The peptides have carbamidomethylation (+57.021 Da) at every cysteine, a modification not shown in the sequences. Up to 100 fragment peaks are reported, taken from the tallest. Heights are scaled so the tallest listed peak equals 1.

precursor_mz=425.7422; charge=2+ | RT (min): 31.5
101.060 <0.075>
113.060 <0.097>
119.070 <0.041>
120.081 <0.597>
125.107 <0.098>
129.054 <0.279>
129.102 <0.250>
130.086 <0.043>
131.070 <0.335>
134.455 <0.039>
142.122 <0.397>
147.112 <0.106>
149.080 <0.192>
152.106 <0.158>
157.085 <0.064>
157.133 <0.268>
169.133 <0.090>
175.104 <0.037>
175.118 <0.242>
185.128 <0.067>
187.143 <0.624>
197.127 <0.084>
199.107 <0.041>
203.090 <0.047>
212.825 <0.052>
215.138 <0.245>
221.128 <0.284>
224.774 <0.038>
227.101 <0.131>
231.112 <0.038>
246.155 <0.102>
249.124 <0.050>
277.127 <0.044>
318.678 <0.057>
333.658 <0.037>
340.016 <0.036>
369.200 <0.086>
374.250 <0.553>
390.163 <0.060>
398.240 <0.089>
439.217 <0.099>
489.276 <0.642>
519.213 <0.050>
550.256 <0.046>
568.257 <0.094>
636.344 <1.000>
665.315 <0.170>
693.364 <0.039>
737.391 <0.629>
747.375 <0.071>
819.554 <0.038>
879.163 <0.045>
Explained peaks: 175.12 [y_1 +R] | 246.16 [y_2 +A] | 374.25 [y_3 +K] | 489.28 [y_4 +D] | 636.34 [y_5 +F] | 318.68 [y_5^2] | 737.39 [y_6 +T] | 369.20 [y_6^2] | 215.14 [b_2 +LT] | 197.13 [b_2-18] | 187.14 [a_2] | 221.13 [internal TF-28] | 231.11 [internal TF-18] | 249.12 [internal TF] | 120.08 [immonium F]
Potential peptides:
1) LTFDKAR | secure
Species: Homo sapiens
Order not shown by the fragments: none

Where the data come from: The origin of the sample is Homo sapiens. Sample conditions: material: cultured cells incubated with human plasma; treatment: human plasma and biotin (TurboID proximity labeling); extract: streptavidin pull-down of biotinylated proteins. Proteins were digested with trypsin. MS2 spectra: HCD, acquired on Q Exactive.